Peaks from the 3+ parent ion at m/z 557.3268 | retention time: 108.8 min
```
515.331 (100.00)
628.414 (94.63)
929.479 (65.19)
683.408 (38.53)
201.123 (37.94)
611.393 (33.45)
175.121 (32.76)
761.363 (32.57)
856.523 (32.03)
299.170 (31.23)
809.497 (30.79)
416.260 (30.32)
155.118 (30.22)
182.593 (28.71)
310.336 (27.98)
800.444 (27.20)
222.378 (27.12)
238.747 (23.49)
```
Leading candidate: KLVVENMDILVQIR
Confidence in the match: confident
Modifications: none
Chemical formula: C74H132N20O21S
Theoretical neutral mass: 1668.9597 Da
Bond coverage: 7 of 13
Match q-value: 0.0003
Order taken from the database: K1-N6, Q12-I13
Assignments: 175.121 -> y1, 416.260 -> y3, 515.331 -> y4, 628.414 -> y5, 856.523 -> y7, 683.408 -> b6, 929.479 -> b8, 611.393 -> y5-NH3

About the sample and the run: Source organism: Mus musculus. Digestion: trypsin. Instrument: Orbitrap Exploris 480 (fragmentation by HCD).